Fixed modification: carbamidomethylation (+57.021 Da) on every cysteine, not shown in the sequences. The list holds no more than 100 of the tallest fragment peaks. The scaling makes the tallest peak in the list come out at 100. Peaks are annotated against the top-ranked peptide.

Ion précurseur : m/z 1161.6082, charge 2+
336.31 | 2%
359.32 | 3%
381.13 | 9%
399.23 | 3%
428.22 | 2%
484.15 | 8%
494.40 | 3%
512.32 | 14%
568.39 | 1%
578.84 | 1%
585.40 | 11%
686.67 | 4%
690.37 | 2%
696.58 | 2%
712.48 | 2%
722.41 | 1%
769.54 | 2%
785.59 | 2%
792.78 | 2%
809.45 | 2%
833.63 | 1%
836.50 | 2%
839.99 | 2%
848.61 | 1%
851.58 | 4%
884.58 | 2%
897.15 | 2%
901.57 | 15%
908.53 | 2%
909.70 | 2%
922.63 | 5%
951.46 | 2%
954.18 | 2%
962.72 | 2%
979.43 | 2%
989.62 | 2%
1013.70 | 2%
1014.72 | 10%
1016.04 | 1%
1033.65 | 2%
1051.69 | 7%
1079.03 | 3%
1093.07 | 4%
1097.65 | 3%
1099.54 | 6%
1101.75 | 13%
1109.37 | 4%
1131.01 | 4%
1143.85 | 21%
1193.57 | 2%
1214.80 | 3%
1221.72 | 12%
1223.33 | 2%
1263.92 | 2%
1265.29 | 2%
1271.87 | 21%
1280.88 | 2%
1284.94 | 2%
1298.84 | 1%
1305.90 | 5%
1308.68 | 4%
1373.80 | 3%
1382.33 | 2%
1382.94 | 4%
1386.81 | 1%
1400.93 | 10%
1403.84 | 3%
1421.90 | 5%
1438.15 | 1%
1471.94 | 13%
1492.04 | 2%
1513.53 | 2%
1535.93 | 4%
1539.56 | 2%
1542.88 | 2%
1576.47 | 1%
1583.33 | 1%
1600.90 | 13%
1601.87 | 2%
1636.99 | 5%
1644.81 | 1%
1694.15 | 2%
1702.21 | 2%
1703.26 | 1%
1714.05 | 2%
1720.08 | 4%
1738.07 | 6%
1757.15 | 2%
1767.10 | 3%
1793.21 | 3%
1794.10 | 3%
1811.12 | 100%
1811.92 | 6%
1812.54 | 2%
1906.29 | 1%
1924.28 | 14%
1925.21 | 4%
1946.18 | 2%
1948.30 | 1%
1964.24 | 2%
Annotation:
- y(3), 359.32
- y(5), 585.40
- y(6), 686.67
- y(8), 901.57
- y(9), 1014.72
- y(10), 1101.75
- y(11), 1214.80
- y(12), 1271.87
- y(13), 1400.93
- y(14), 1471.94
- y(15), 1600.90
- y(16), 1714.05
- y(17), 1811.12
- y(18), 1924.28
- b(3), 399.23
- b(4), 512.32
- b(7), 851.58
- b(8), 922.63
- b(9), 1051.69
- b(11), 1221.72
- b(12), 1308.68
- b(13), 1421.90
- b(14), 1535.93
- b(15), 1636.99
- b(16), 1738.07
- b(18), 1964.24
- y(13)-18, 1382.94
- y(17)-18, 1793.21
- y(17)-18^2, 897.15
- b(4)-18, 494.40
- b(9)-18, 1033.65
- b(13)-18, 1403.84
- b(16)-18, 1720.08
- b(18)-18, 1946.18
- y(15) 13C, 1601.87
- y(17) 13C, 1811.92
- y(18) 13C, 1925.21
Leading candidate: HFNIPIEAEGLSINTTPEAIR (confident, 99%)
Formula: C103H164N28O33
Mass error: +0.1 ppm
Bonds covered: 15 of 20
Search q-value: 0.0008
Taxon: Staphylococcus aureus

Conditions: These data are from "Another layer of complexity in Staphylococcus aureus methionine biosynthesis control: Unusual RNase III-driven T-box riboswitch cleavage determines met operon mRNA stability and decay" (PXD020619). The biological source of the sample is Staphylococcus aureus subsp. aureus str. Newman. Recorded for this sample: strain: Newman; material: cells; medium: chemically defined medium without methionine; treatment: methionine addition after methionine deprivation; dose: 10 mM methionine. The protease here was trypsin. Fragment masses are of low resolution, good to about 0.5 m/z.